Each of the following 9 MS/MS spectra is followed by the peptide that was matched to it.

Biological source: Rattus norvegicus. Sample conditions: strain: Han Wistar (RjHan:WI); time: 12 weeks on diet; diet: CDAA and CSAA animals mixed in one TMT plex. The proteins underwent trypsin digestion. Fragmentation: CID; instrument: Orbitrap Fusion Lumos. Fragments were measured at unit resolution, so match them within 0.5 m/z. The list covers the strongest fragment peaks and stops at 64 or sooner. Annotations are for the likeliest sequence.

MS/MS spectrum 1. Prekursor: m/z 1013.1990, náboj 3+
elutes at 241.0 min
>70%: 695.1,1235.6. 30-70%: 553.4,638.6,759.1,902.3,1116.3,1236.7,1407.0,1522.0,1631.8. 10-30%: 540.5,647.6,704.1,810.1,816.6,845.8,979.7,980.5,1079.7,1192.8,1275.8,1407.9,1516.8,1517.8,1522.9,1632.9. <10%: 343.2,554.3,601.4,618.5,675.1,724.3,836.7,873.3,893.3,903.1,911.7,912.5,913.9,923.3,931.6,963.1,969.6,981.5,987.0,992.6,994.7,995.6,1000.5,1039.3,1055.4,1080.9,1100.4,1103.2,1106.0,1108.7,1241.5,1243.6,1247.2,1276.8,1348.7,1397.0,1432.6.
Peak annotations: 343.2 -> b1, 540.5 -> b8^2+, 553.4 -> b3, 554.3 -> b3 13C, 618.5 -> y11^2+, 647.6 -> b10^2+, 675.1 -> y12^2+, 704.1 -> b11^2+, 724.3 -> y6, 759.1 -> y14^2+, 810.1 -> b13^2+, 816.6 -> y15^2+, 836.7 -> b14-H2O^2+, 845.8 -> b14^2+, 873.3 -> y16^2+, 893.3 -> b15-H2O^2+, 902.3 -> b15^2+, 1000.5 -> b17^2+, 1079.7 -> b8, 1192.8 -> b9, 1235.6 -> y11, 1236.7 -> y11 13C, 1275.8 -> b10-H2O, 1348.7 -> y12, 1397.0 -> b24^2+, 1407.0 -> b11, 1407.9 -> b11 13C, 1432.6 -> b25^2+, 1516.8 -> y14, 1517.8 -> y14 13C, 1522.0 -> b12, 1522.9 -> b12 13C, 1631.8 -> y15, 1632.9 -> y15 13C
Plausible peptides:
* [+229.1629]-LPIPDSQVLTIDPALPVEDAAEDYAR: fairly high

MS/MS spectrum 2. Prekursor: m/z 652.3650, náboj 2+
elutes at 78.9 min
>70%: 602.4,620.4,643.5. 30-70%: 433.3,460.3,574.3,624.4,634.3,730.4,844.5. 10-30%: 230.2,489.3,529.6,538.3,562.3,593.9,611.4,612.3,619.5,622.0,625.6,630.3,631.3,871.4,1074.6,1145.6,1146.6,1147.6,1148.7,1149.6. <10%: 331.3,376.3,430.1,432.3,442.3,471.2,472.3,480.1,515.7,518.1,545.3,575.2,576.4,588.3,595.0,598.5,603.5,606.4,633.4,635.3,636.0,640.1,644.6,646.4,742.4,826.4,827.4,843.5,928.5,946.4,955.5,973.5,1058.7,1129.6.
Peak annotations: 331.3 -> b1, 376.3 -> y1, 432.3 -> a2, 433.3 -> y2, 442.3 -> b2-H2O, 460.3 -> b2, 545.3 -> y3-NH3, 562.3 -> y3, 574.3 -> b3, 575.2 -> b3 13C, 633.4 -> y4, 643.5 -> precursor-H2O^2+, 730.4 -> y5, 742.4 -> b5, 826.4 -> y6-H2O, 843.5 -> a6, 844.5 -> y6, 871.4 -> b6, 928.5 -> b7, 955.5 -> y7-H2O, 973.5 -> y7
Plausible peptides:
* [+229.1629]-TENPAEGK[+229.1629]: high

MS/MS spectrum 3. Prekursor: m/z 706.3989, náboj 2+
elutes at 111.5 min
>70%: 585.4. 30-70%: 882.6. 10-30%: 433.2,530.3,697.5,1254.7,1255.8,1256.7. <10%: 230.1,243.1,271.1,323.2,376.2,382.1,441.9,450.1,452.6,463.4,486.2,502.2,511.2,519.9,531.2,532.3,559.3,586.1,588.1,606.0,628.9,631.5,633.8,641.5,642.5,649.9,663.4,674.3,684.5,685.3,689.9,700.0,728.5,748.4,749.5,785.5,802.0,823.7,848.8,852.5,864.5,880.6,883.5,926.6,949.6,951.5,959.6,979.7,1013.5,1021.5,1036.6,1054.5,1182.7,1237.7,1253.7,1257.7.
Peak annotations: 376.2 -> y1, 433.2 -> y2, 441.9 -> y7^2+, 502.2 -> a4, 530.3 -> b4, 531.2 -> b4 13C, 532.3 -> y3, 585.4 -> y9^2+, 631.5 -> y4, 649.9 -> y10^2+, 684.5 -> b6, 697.5 -> precursor-H2O^2+, 728.5 -> y5, 785.5 -> y6, 880.6 -> b8, 882.6 -> y7, 883.5 -> y7 13C, 951.5 -> a9, 979.7 -> b9, 1036.6 -> b10
Plausible peptides:
* [+42.0106]-AEMRPGPVVGK[+229.1629]: high

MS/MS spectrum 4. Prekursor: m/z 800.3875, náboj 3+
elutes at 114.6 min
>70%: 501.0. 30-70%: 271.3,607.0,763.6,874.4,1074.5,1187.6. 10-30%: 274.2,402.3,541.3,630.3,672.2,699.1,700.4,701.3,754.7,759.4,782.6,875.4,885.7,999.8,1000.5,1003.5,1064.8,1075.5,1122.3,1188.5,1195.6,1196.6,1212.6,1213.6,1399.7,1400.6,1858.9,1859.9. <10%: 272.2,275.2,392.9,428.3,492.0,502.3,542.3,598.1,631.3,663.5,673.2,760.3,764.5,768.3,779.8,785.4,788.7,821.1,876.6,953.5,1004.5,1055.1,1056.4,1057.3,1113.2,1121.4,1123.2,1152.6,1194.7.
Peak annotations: 271.3 -> y4^2+, 272.2 -> y2, 392.9 -> y6^2+, 402.3 -> b2, 428.3 -> y3, 501.0 -> y8^2+, 502.3 -> b7^2+, 541.3 -> y4, 542.3 -> y4 13C, 607.0 -> y10^2+, 630.3 -> b4, 631.3 -> b4 13C, 663.5 -> y11^2+, 699.1 -> y12^2+, 700.4 -> b11^2+, 759.4 -> b5, 760.3 -> b5 13C, 763.6 -> y13^2+, 821.1 -> y14^2+, 874.4 -> b6, 875.4 -> b6 13C, 885.7 -> y15^2+, 999.8 -> y17^2+, 1000.5 -> y8, 1003.5 -> b7, 1004.5 -> b7 13C, 1064.8 -> b17^2+, 1074.5 -> b8, 1075.5 -> b8 13C, 1113.2 -> b18^2+, 1187.6 -> b9, 1188.5 -> b9 13C, 1195.6 -> y10-NH3, 1196.6 -> y10-NH3 13C, 1212.6 -> y10, 1213.6 -> y10 13C, 1399.7 -> b11, 1400.6 -> b11 13C, 1858.9 -> b15, 1859.9 -> b15 13C
Plausible peptides:
* [+229.1629]-GDVEEDEAIPDSEQDIRPR: high

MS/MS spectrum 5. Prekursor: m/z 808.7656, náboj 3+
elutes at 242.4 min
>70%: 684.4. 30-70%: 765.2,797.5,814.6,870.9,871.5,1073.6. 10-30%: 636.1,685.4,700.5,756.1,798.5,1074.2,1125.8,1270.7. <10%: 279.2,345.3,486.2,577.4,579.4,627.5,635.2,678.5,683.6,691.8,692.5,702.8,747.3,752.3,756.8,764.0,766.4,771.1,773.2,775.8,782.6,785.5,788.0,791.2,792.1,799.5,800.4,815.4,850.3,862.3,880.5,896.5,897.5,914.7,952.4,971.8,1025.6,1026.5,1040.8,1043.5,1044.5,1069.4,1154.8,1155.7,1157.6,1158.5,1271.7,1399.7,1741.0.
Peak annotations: 345.3 -> y3, 577.4 -> b3, 636.1 -> b9^2+, 684.4 -> y6, 685.4 -> y6 13C, 700.5 -> b10^2+, 756.1 -> b11-H2O^2+, 764.0 -> y13-H2O^2+, 765.2 -> b11^2+, 797.5 -> y7, 798.5 -> y7 13C, 814.6 -> b12^2+, 870.9 -> b13^2+, 880.5 -> b6, 896.5 -> y8, 897.5 -> y8 13C, 1025.6 -> y9, 1040.8 -> b16^2+, 1043.5 -> b7, 1044.5 -> b7 13C, 1125.8 -> b18^2+, 1154.8 -> y10, 1155.7 -> y10 13C, 1157.6 -> b8, 1158.5 -> b8 13C, 1270.7 -> b9, 1271.7 -> b9 13C, 1399.7 -> b10, 1741.0 -> b13
Plausible peptides:
* [+229.1629]-FSISTDYNLEEVLPELGIR: high

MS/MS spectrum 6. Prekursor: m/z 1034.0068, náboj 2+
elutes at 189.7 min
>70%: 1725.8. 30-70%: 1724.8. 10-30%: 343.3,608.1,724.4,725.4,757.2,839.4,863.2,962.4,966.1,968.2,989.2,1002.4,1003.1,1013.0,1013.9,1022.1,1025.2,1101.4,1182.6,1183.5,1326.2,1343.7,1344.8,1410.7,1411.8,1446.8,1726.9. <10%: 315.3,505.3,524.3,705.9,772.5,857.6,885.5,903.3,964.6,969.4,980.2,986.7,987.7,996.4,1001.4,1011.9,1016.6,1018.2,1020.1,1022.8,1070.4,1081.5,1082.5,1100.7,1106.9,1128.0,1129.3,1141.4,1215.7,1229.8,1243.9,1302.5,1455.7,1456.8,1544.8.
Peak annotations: 315.3 -> a1, 343.3 -> b1, 524.3 -> y4, 724.4 -> y6, 725.4 -> y6 13C, 772.5 -> b5, 839.4 -> y7, 857.6 -> a6, 863.2 -> y15^2+, 885.5 -> b6, 986.7 -> b7, 987.7 -> b7 13C, 1025.2 -> precursor-H2O^2+, 1081.5 -> y9, 1082.5 -> y9 13C, 1182.6 -> y10, 1183.5 -> y10 13C, 1343.7 -> b10, 1455.7 -> y12, 1456.8 -> y12 13C, 1724.8 -> y15
Plausible peptides:
* [+229.1629]-IPTAC[+57.0215]ITIEDAEMMSR: high

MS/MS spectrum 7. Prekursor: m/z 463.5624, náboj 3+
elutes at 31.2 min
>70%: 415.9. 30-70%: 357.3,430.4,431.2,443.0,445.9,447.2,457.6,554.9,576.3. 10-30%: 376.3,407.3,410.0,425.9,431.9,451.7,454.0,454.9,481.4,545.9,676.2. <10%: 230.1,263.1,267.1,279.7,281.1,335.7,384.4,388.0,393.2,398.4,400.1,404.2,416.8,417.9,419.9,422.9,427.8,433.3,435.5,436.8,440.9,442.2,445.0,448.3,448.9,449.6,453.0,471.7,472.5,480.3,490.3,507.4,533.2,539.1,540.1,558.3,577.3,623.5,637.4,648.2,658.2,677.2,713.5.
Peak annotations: 263.1 -> b2-H2O, 281.1 -> b2, 357.3 -> y4^2+, 376.3 -> y1, 407.3 -> b6^2+, 410.0 -> b3 or y8-H2O^3+, 415.9 -> y8^3+, 425.9 -> y5^2+, 447.2 -> y2, 448.3 -> y2 13C, 457.6 -> precursor-H2O^3+, 481.4 -> y6-H2O^2+, 490.3 -> y6^2+, 539.1 -> b4, 540.1 -> b4 13C, 545.9 -> y7-H2O^2+, 554.9 -> y7^2+, 558.3 -> y3-H2O, 576.3 -> y3, 577.3 -> y3 13C, 623.5 -> y8^2+, 676.2 -> b5, 677.2 -> b5 13C, 713.5 -> y4
Plausible peptides:
* [+42.0106]-THEEHHEAK[+229.1629]: high

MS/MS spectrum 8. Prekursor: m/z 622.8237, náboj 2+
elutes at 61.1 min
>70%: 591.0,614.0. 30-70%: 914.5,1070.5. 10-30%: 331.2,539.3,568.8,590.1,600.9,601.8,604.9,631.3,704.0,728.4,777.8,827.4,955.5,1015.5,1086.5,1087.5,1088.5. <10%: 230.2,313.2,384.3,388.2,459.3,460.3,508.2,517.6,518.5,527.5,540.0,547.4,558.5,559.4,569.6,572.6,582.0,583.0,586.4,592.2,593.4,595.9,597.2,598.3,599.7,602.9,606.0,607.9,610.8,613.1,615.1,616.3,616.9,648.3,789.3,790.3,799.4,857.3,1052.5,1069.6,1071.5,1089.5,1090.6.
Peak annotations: 331.2 -> b1, 388.2 -> b2, 614.0 -> precursor-H2O^2+, 631.3 -> y5, 728.4 -> b5, 827.4 -> b6, 857.3 -> y7, 914.5 -> y8, 955.5 -> b7, 1052.5 -> b8-H2O, 1070.5 -> b8, 1071.5 -> b8 13C
Plausible peptides:
* [+229.1629]-TGPENVQDR: high

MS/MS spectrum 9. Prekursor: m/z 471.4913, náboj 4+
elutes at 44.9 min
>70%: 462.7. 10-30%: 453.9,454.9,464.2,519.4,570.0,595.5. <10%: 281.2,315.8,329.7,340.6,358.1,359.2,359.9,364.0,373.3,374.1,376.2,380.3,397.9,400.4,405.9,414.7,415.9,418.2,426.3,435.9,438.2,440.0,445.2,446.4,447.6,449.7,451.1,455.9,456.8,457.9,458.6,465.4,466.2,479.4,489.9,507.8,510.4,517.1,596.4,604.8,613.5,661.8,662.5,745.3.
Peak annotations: 426.3 -> y6^2+, 454.9 -> y7^2+, 464.2 -> b2, 519.4 -> y8^2+, 570.0 -> y9^2+, 613.5 -> y10^2+, 661.8 -> y11^2+
Plausible peptides:
* [+229.1629]-SM[+15.9949]PPSTEGGGSHHK[+229.1629]: high